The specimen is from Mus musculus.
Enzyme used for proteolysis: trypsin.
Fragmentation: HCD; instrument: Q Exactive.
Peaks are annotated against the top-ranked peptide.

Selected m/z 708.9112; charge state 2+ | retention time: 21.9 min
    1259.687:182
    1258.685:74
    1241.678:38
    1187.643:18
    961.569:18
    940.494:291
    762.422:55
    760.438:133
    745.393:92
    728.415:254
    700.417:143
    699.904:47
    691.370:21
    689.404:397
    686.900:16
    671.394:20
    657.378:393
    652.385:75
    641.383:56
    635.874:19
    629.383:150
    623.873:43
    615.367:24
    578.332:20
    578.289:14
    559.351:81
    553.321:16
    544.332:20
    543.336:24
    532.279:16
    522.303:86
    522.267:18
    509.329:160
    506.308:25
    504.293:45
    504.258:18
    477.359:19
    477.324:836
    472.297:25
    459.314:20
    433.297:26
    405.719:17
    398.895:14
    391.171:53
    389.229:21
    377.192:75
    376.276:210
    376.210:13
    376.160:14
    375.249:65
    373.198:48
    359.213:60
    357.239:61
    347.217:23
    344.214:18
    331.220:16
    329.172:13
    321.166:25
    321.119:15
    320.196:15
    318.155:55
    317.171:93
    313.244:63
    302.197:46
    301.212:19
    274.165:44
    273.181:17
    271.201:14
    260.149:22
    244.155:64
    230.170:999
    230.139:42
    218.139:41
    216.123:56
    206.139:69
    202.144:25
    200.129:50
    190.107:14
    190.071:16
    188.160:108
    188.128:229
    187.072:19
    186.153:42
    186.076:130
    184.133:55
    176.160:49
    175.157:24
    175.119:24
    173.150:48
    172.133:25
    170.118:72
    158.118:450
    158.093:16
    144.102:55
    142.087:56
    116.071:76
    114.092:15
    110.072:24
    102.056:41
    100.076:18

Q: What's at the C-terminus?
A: The residue is lysine (K).

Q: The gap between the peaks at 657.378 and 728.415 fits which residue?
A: The match is alanine (A): gap 71.037, residue mass 71.037.

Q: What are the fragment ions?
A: 376.276 (y1 +K[TMT6plex]), 477.324 (y2 +T), 689.404 (y4 +PD), 760.438 (y5 +A), 559.351 (y6++ +K[TMT6plex]), 623.873 (y7++ +E), 652.385 (y8++ +G), 657.378 (b4), 728.415 (b5 +A), 940.494 (b7 +PD), 459.314 (y2-H2O), 671.394 (y4-H2O), 615.367 (y7-NH3++), 629.383 (a4), 700.417 (a5), 699.904 (precursor-H2O++), 544.332 (GEK[TMT6plex] internal), 641.383 (K[TMT6plex]APD internal), 102.056 (imm. E), 230.170 (whole tag)

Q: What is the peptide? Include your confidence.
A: [Acetyl]-AGEK[TMT6plex]APDTK[TMT6plex]
Est. probability: 99%

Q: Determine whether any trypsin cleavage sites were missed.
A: It contains 1, located after K4.

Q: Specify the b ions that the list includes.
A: b4, b5 and b7.

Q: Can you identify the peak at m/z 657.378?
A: The signal at m/z 657.378 is annotated b4: the first 4 residues (AGEK), charge 1+.